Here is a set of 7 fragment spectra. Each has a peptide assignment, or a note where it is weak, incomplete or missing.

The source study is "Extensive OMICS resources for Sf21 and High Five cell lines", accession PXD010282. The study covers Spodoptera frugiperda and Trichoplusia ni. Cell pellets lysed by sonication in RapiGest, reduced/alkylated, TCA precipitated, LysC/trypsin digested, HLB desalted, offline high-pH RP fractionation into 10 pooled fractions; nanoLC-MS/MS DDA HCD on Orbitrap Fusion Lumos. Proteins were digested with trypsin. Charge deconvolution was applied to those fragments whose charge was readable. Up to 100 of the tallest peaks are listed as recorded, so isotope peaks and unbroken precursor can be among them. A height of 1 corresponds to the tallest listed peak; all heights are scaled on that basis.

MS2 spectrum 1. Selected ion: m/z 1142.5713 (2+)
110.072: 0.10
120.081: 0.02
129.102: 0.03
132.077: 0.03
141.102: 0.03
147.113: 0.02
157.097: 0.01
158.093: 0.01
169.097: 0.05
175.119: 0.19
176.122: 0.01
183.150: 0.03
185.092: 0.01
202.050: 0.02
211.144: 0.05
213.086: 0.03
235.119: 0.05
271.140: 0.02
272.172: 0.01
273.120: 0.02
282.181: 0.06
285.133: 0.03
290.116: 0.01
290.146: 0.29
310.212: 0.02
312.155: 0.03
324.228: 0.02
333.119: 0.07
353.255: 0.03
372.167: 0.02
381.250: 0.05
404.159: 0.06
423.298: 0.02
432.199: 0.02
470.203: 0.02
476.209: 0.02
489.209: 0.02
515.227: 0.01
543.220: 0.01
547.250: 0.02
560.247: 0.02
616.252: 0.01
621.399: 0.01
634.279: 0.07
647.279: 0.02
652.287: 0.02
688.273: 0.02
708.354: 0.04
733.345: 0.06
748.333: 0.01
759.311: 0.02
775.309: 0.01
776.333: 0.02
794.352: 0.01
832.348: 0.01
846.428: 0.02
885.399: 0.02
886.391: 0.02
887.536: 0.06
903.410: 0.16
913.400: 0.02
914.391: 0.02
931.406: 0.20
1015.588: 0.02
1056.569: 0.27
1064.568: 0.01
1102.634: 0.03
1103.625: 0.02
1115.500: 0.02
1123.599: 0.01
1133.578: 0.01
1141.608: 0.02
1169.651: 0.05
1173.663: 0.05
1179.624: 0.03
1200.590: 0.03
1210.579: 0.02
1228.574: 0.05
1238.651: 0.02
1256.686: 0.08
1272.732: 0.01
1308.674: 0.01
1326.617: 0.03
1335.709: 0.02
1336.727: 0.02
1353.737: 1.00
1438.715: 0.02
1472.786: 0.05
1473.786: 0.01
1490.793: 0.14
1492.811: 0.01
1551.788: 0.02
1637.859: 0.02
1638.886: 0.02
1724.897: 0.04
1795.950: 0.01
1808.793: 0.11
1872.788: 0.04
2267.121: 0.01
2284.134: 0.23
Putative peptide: GVNW(+31.99)ASFHPSLPLIVSAADDR
Certainty: good
Also possible: nothing close
Monoisotopic mass: 2283.1284 Da
Share of listed intensity explained: 75%
Precursor neutral mass: 2283.128 Da
Identified fragments: {"175.119": "y1 +R", "290.146": "y2 +D", "476.209": "y4 +AD", "547.250": "y5 +A", "634.279": "y6 +S", "733.345": "y7 +V", "846.428": "y8 +I", "1056.569": "y10 +PL", "1169.651": "y11 +L", "1256.686": "y12 +S", "1353.737": "y13 +P", "1490.793": "y14 +H", "1637.859": "y15 +F", "1724.897": "y16 +S", "1795.950": "y17 +A", "157.097": "b2 +GV", "271.140": "b3 +N", "489.209": "b4 +W(+31.99)", "560.247": "b5 +A", "647.279": "b6 +S", "794.352": "b7 +F", "931.406": "b8 +H", "1115.500": "b10 +PS", "1228.574": "b11 +L", "1438.715": "b13 +PL", "1551.788": "b14 +I", "158.093": "y1-NH3", "273.120": "y2-NH3", "1472.786": "y14-H2O", "543.220": "b5-NH3", "776.333": "b7-H2O", "913.400": "b8-H2O", "129.102": "a2", "903.410": "a8", "2284.134": "parent", "183.150": "internal LP-CO", "185.092": "internal PS", "211.144": "internal LP", "235.119": "internal HP", "285.133": "internal FH", "290.116": "internal W(+31.99)A", "324.228": "internal LPL", "333.119": "internal NW(+31.99)", "372.167": "internal SFH", "404.159": "internal NW(+31.99)A", "423.298": "internal PLIV", "621.399": "internal PSLPLI", "110.072": "immonium H", "120.081": "immonium F", "176.122": "y1 13C", "1473.786": "y14-H2O 13C"}

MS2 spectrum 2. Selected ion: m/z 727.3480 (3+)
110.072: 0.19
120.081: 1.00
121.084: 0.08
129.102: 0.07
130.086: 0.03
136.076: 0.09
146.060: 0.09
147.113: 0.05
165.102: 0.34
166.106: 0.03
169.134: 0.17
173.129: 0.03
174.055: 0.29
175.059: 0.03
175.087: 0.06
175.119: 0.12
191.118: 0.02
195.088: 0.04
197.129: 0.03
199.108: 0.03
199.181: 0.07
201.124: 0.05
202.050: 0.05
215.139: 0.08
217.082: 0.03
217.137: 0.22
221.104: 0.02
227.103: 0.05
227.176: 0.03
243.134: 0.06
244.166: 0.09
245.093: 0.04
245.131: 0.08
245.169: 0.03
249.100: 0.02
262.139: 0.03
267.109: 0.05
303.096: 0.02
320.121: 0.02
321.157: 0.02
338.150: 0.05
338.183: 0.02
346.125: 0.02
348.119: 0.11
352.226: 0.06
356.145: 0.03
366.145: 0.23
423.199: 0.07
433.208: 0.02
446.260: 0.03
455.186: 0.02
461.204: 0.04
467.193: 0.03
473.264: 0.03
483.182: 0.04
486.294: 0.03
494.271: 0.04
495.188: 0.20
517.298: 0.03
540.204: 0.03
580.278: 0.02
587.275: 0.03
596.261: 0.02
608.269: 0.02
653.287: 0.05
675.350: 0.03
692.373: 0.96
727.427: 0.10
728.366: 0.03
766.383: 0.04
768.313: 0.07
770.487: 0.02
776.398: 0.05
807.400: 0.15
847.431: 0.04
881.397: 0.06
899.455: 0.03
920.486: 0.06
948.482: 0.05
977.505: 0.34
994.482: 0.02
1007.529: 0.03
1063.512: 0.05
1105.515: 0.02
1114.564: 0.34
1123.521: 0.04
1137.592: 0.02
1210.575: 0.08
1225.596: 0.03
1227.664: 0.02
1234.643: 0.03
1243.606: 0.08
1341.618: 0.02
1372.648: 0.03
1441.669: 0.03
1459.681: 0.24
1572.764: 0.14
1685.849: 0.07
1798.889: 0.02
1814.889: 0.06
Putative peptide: FW(+31.99)EIISEEHGIDPTGVYR
Certainty: good
Also possible: nothing close
Monoisotopic mass: 2179.0222 Da
Share of listed intensity explained: 64%
Precursor neutral mass: 2179.022 Da
Identified fragments: {"175.119": "y1 +R", "338.183": "y2 +Y", "494.271": "y4 +GV", "692.373": "y6 +PT", "807.400": "y7 +D", "920.486": "y8 +I", "977.505": "y9 +G", "1114.564": "y10 +H", "1243.606": "y11 +E", "1372.648": "y12 +E", "1459.681": "y13 +S", "1572.764": "y14 +I", "1685.849": "y15 +I", "1814.889": "y16 +E", "366.145": "b2 +FW(+31.99)", "495.188": "b3 +E", "608.269": "b4 +I", "321.157": "y2-NH3", "675.350": "y6-NH3", "1225.596": "y11-H2O", "1441.669": "y13-H2O", "338.150": "a2", "467.193": "a3", "580.278": "a4", "173.129": "internal IS-CO", "195.088": "internal HG", "199.108": "internal PT", "199.181": "internal II-CO", "201.124": "internal IS", "215.139": "internal EI-CO", "217.082": "internal SE", "227.176": "internal II", "243.134": "internal EI", "249.100": "internal EH-H2O", "267.109": "internal EH", "346.125": "internal SEE", "348.119": "internal W(+31.99)E", "423.199": "internal HGID", "461.204": "internal W(+31.99)EI", "483.182": "internal SEEH", "110.072": "immonium H", "120.081": "immonium F", "136.076": "immonium Y", "121.084": "immonium F 13C"}

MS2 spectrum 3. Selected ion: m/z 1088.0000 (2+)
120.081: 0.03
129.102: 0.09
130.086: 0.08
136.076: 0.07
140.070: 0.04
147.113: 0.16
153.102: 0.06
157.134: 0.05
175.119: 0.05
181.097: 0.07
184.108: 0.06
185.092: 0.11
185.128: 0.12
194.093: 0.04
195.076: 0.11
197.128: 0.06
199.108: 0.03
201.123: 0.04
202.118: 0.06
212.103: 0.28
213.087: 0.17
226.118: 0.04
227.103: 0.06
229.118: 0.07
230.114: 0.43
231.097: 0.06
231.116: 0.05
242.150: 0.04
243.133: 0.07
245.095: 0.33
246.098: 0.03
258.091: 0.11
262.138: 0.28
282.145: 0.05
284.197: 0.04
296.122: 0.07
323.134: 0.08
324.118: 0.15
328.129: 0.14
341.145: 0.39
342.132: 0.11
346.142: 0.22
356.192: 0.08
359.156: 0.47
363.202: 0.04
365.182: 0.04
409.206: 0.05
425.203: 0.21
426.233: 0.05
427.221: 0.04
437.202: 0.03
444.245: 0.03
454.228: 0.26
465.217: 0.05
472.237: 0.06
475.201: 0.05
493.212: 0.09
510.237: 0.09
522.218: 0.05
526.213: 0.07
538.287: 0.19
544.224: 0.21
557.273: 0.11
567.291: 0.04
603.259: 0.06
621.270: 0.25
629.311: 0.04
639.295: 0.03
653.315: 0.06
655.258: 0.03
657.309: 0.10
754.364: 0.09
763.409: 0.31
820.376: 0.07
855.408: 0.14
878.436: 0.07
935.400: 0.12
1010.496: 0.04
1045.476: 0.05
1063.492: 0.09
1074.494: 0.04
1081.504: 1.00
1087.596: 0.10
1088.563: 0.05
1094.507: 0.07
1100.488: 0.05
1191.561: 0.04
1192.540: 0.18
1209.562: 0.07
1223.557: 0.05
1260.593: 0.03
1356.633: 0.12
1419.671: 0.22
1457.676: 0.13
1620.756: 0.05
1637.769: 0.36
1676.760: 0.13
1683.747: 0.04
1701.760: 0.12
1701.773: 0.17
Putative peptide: QTELPM(+15.99)TFQPETTDIYDK isolated at M+2
Certainty: good
Also possible: nothing close
Monoisotopic mass: 2171.9933 Da
Share of listed intensity explained: 66%
Precursor neutral mass: 2173.985 Da (M+2 peak)
Identified fragments: {"147.113": "y1 +K", "262.138": "y2 +D", "425.203": "y3 +Y", "538.287": "y4 +I", "653.315": "y5 +D", "754.364": "y6 +T", "855.408": "y7 +T", "1081.504": "y9 +PE", "1209.562": "y10 +Q", "1356.633": "y11 +F", "1457.676": "y12 +T", "1701.773": "y14 +PM(+15.99)", "230.114": "b2 +QT", "359.156": "b3 +E", "472.237": "b4 +L", "129.102": "y1-H2O", "130.086": "y1-NH3", "1063.492": "y9-H2O", "1191.561": "y10-H2O", "1192.540": "y10-NH3", "1637.769": "y14-CH4SO", "1683.747": "y14-H2O", "212.103": "b2-H2O", "213.087": "b2-NH3", "341.145": "b3-H2O", "342.132": "b3-NH3", "454.228": "b4-H2O", "1074.494": "b9-H2O", "202.118": "a2", "444.245": "a4", "199.108": "internal PE-CO", "201.123": "internal DI-CO", "226.118": "internal QP", "227.103": "internal PE", "229.118": "internal DI", "231.097": "internal TE", "243.133": "internal EL", "245.095": "internal PM(+15.99)", "346.142": "internal PM(+15.99)T", "493.212": "internal PM(+15.99)TF", "544.224": "internal PETTD", "621.270": "internal PM(+15.99)TFQ", "657.309": "internal PETTDI", "120.081": "immonium F", "136.076": "immonium Y", "231.116": "b2 13C", "246.098": "internal PM(+15.99) 13C"}

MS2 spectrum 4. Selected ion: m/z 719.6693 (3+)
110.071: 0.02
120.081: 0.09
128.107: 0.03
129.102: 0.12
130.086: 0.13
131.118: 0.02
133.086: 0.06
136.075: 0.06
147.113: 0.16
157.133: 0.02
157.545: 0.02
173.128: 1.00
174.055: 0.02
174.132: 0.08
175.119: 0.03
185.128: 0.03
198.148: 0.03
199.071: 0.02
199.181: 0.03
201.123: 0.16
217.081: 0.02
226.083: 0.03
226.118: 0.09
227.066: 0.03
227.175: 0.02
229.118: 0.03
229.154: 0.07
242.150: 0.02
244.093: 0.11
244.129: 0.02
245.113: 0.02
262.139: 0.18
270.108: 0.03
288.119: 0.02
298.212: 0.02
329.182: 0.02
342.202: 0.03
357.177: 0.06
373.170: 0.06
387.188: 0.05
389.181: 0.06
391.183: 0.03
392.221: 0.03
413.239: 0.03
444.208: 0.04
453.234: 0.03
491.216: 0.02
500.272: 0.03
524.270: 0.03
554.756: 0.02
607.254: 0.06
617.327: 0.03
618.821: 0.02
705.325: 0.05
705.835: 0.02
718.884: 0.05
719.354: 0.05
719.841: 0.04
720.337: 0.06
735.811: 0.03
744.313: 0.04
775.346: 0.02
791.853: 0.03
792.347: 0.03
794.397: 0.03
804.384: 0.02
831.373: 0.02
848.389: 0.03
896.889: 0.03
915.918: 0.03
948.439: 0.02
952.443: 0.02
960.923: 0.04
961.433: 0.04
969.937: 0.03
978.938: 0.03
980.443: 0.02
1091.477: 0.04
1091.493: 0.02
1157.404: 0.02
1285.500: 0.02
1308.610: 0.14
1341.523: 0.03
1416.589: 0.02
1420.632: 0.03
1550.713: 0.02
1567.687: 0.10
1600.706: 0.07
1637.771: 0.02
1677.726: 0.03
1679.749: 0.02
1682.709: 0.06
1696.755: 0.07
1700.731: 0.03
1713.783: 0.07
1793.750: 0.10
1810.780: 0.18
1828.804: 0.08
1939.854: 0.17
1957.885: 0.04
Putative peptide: SLQDIIAILGMDELSEEDK with a calcium ion in place of two protons (+37.947 Da); the site is not settled
Certainty: good
Also possible: nothing close
Precursor neutral mass: 2155.986 Da
Identified fragments: {"147.113": "y1 +K", "262.139": "y2 +D", "391.183": "y3 +E", "607.254": "y5 +SE", "1416.589": "y12", "744.313": "y13²⁺ +A", "1600.706": "y14 +I", "1713.783": "y15 +I", "1828.804": "y16 +D", "978.938": "y17²⁺ +Q", "201.123": "b2 +SL", "329.182": "b3 +Q", "444.208": "b4 +D", "1308.610": "b12", "1637.771": "b15 +ELS", "129.102": "y1-H2O", "130.086": "y1-NH3", "244.129": "y2-H2O", "245.113": "y2-NH3", "373.170": "y3-H2O", "831.373": "y7-H2O", "1285.500": "y11-H2O", "735.811": "y13-NH3²⁺", "791.853": "y14-H2O²⁺", "1696.755": "y15-NH3", "848.389": "y15-H2O²⁺", "1810.780": "y16-H2O", "1939.854": "y17-NH3", "969.937": "y17-H2O²⁺", "1420.632": "b13-NH3", "173.128": "a2", "157.133": "internal IA-CO", "185.128": "internal IA", "199.071": "internal SE-H2O", "199.181": "internal II-CO", "217.081": "internal SE", "227.175": "internal II", "229.118": "internal DI", "242.150": "internal LQ", "244.093": "internal QD", "298.212": "internal IIA", "342.202": "internal DII", "357.177": "internal LQD", "413.239": "internal DIIA", "174.132": "a2 13C", "792.347": "y14-H2O²⁺ 13C"}

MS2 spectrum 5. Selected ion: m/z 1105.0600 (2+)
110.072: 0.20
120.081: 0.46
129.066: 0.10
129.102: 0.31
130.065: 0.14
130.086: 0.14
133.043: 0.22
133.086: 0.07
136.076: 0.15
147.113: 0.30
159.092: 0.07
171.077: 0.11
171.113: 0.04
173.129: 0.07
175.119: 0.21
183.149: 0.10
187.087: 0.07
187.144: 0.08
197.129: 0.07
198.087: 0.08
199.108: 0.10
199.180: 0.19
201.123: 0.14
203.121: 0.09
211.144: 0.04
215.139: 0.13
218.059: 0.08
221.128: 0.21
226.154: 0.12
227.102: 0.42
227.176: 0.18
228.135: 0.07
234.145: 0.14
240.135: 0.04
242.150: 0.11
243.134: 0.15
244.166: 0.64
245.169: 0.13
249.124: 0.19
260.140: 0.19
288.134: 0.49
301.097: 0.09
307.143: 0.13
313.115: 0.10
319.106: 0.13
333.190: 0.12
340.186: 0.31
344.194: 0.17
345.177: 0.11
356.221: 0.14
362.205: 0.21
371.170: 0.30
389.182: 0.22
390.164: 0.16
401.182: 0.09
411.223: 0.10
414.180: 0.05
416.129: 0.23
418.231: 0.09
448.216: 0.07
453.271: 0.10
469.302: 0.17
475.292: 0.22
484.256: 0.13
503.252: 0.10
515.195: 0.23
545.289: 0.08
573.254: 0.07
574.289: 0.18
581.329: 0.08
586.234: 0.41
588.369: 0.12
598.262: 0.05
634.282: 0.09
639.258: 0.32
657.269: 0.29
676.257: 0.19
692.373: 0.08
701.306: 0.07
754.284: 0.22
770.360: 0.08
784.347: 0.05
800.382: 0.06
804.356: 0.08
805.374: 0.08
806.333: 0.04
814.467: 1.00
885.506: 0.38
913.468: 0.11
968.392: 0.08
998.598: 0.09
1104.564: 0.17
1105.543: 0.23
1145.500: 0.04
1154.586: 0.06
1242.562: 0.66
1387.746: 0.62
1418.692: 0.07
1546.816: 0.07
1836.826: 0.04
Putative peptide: TWTLC(+57.02)GTPEYLAPEIIQSK isolated at M+2
Certainty: firm
Also possible: nothing close
Monoisotopic mass: 2206.0980 Da
Share of listed intensity explained: 42%
Precursor neutral mass: 2208.105 Da (M+2 peak)
Identified fragments: {"147.113": "y1 +K", "234.145": "y2 +S", "362.205": "y3 +Q", "475.292": "y4 +I", "588.369": "y5 +I", "814.467": "y7 +PE", "885.506": "y8 +A", "998.598": "y9 +L", "581.329": "y10²⁺ +Y", "1387.746": "y12 +PE", "288.134": "b2 +TW", "389.182": "b3 +T", "129.102": "y1-H2O", "130.086": "y1-NH3", "344.194": "y3-H2O", "345.177": "y3-NH3", "371.170": "b3-H2O", "484.256": "b4-H2O", "701.306": "b6-H2O", "260.140": "a2", "301.097": "internal C(+57.02)GT-H2O", "319.106": "internal C(+57.02)GT", "340.186": "internal PEI", "356.221": "internal EII", "390.164": "internal PEY", "411.223": "internal LAPE", "453.271": "internal PEII", "503.252": "internal PEYL", "574.289": "internal PEYLA", "133.043": "immonium C(cam)", "136.076": "immonium Y", "159.092": "immonium W"}

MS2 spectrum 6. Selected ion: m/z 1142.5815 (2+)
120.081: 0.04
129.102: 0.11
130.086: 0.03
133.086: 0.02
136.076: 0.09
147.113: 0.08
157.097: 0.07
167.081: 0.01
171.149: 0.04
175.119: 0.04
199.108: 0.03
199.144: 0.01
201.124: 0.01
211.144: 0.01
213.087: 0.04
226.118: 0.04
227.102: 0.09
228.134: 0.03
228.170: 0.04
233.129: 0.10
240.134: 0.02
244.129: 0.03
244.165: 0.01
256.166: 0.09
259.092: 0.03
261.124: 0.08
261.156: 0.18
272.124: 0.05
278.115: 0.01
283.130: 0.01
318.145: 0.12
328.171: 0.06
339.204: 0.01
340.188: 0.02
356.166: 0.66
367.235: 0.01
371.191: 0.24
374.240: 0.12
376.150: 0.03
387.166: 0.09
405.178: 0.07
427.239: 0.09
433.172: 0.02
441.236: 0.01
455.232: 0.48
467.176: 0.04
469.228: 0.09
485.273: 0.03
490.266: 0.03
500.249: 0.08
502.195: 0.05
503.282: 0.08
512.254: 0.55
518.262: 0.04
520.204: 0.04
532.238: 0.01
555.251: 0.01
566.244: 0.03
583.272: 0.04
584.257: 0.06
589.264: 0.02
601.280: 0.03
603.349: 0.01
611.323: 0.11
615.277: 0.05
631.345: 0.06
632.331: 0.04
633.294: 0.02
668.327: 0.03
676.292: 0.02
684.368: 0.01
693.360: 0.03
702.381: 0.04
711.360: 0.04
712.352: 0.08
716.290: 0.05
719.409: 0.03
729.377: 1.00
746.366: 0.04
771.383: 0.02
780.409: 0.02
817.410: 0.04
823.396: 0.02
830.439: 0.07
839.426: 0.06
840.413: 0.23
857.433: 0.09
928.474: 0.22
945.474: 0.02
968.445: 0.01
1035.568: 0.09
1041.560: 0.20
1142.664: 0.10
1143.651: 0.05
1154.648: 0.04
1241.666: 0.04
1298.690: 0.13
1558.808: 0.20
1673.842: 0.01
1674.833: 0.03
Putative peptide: C(+39.99)IVVGVDPYGSILAQPEELNK
Certainty: fair
Also possible: nothing close
Precursor neutral mass: 2283.148 Da
Identified fragments: {"147.113": "y1 +K", "261.156": "y2 +N", "374.240": "y3 +L", "503.282": "y4 +E", "632.331": "y5 +E", "729.377": "y6 +P", "857.433": "y7 +Q", "928.474": "y8 +A", "1041.560": "y9 +L", "1154.648": "y10 +I", "1241.666": "y11 +S", "1298.690": "y12 +G", "1558.808": "y14 +PY", "1673.842": "y15 +D", "356.166": "b3 +C(+39.99)IV", "455.232": "b4 +V", "512.254": "b5 +G", "611.323": "b6 +V", "823.396": "b8 +DP", "129.102": "y1-H2O", "130.086": "y1-NH3", "244.129": "y2-NH3", "485.273": "y4-H2O", "711.360": "y6-H2O", "712.352": "y6-NH3", "839.426": "y7-H2O", "840.413": "y7-NH3", "968.445": "b9-H2O", "328.171": "a3", "427.239": "a4", "157.097": "internal VG", "171.149": "internal VV-CO", "199.108": "internal PE-CO", "199.144": "internal VV", "201.124": "internal SI", "213.087": "internal DP", "226.118": "internal QP", "227.102": "internal PE", "228.134": "internal LN", "233.129": "internal PY-CO", "256.166": "internal VVG", "259.092": "internal EE", "261.124": "internal PY", "272.124": "internal GVD", "318.145": "internal PYG", "371.191": "internal VGVD", "376.150": "internal DPY", "405.178": "internal PYGS", "433.172": "internal DPYG", "469.228": "internal PEEL", "518.262": "internal PYGSI", "583.272": "internal PEELN", "631.345": "internal PYGSIL", "136.076": "immonium Y", "1674.833": "y15 13C"}

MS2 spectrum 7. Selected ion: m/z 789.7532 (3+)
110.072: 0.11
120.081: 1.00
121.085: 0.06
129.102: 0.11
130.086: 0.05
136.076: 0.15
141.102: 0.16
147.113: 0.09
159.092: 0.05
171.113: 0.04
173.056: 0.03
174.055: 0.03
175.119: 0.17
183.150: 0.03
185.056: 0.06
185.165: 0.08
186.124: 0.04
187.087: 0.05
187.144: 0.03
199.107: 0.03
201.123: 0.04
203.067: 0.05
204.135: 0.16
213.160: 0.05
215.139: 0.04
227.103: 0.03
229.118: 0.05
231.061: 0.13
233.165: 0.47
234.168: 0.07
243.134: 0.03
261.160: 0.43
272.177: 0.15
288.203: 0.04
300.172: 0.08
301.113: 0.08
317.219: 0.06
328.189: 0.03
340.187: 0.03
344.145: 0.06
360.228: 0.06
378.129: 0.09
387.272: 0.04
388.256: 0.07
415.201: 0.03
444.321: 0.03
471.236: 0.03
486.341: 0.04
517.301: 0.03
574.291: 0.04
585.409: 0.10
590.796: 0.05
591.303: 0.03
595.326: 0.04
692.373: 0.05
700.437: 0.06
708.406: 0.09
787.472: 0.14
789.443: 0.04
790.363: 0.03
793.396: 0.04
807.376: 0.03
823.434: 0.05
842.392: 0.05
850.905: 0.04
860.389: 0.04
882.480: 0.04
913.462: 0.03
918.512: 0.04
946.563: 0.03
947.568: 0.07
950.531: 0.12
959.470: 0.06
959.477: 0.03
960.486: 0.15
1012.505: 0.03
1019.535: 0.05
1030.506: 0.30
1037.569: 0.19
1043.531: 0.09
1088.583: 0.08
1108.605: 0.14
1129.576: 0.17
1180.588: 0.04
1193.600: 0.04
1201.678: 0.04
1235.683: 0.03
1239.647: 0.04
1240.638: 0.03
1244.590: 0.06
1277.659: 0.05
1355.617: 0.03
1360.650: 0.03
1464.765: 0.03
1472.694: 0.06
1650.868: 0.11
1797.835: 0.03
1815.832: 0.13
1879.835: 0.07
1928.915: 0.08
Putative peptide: FLVLDEPTNHLDIETIEALGK
Certainty: firm
Also possible: nothing close
Monoisotopic mass: 2366.2369 Da
Share of listed intensity explained: 38%
Precursor neutral mass: 2366.238 Da
Identified fragments: {"147.113": "y1 +K", "204.135": "y2 +G", "317.219": "y3 +L", "388.256": "y4 +A", "517.301": "y5 +E", "1088.583": "y10", "1201.678": "y11 +L", "1650.868": "y15", "261.160": "b2 +FL", "360.228": "b3 +V", "129.102": "y1-H2O", "130.086": "y1-NH3", "186.124": "y2-H2O", "1012.505": "b9-NH3", "233.165": "a2", "328.189": "internal VLD", "110.072": "immonium H", "120.081": "immonium F", "121.085": "immonium F 13C", "234.168": "a2 13C"}